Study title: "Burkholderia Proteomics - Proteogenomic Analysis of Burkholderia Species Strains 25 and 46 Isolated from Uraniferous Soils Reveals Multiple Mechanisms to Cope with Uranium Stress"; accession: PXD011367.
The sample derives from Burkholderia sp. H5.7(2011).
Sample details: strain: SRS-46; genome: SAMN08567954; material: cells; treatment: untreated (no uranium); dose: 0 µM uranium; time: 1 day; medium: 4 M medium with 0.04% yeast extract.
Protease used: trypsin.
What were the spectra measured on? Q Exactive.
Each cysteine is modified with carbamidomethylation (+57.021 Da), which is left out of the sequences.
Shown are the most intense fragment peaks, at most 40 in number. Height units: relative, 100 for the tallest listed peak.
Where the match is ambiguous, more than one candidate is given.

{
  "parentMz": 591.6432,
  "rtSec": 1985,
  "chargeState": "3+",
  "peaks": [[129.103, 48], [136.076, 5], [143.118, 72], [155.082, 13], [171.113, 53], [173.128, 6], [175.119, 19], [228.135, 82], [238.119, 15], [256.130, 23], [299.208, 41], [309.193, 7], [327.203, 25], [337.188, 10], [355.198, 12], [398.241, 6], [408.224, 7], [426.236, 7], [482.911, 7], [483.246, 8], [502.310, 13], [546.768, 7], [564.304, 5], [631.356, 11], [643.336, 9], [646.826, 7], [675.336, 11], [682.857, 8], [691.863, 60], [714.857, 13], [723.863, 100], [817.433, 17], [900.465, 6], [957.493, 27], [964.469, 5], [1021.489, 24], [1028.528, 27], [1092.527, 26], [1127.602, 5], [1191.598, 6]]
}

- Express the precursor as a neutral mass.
  With 1.00728 as the proton mass, (m/z − 1.00728) × 3 = 1771.908 Da.

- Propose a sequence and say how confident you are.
  1) AVGVPGTVAGM(ox)WEAQKR (prob. 99%)

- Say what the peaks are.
  a2 at 143.12, internal-PG at 155.08, b2 at 171.11, y1 at 175.12, b3 at 228.14, internal-PGT-H2O at 238.12, internal-PGT at 256.13, a4 at 299.21, b4-H2O at 309.19, b4 at 327.20, internal-VPGT at 355.20, internal-PGTVA at 426.24, y4 at 502.31, y9²⁺ at 546.77, y5 at 631.36, y12-CH4SO²⁺ at 643.34, y11²⁺ at 646.83, y12²⁺ at 675.34, y13-CH4SO²⁺ at 691.86, y13-H2O²⁺ at 714.86, y13²⁺ at 723.86, y6 at 817.43, y7-CH4SO at 900.47, y8-CH4SO at 957.49, y7 at 964.47, y8 at 1021.49, y9-CH4SO at 1028.53, y9 at 1092.53, y10-CH4SO at 1127.60, y10 at 1191.60

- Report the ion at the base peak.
  Identity of m/z 723.863: y13²⁺ - the last 13 residues (PGTVAGMWEAQKR), charge 2+.

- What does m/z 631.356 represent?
  The peak at m/z 631.356 comes from y5, that is, the last 5 residues (EAQKR), charge 1+.

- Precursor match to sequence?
  A theoretical m/z of 591.6419 puts the error at +2.2 ppm.

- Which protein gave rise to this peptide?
  Glutathione hydrolase proenzyme (VL15_10755, A0A0J5X9R6, Burkholderia cepacia), residues 135 to 151; number of other genes with the same peptide: 16.